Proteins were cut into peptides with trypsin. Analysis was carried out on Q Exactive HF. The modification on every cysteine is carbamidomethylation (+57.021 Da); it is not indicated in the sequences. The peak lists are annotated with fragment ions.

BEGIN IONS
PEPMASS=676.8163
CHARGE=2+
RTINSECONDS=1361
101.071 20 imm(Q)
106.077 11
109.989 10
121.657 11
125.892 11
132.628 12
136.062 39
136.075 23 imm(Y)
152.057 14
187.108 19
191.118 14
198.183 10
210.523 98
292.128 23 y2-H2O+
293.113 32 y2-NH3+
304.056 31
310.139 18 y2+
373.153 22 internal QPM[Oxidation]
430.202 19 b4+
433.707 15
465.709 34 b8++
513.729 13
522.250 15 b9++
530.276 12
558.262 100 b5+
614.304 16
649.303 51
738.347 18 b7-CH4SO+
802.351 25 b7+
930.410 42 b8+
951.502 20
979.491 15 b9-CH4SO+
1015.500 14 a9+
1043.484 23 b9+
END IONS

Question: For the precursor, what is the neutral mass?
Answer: 1351.618 Da, from (m/z − 1.00728) × 2.

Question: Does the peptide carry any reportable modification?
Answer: Yes, oxidation on M7.

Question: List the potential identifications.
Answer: SRGEQPM[Oxidation]QLQY (prob. 98%)

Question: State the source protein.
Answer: Serine-threonine phosophatase 2C (PP2C) (TGME49_231850, A0A125YZ64), residues 226 to 236.

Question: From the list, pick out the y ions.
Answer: y2.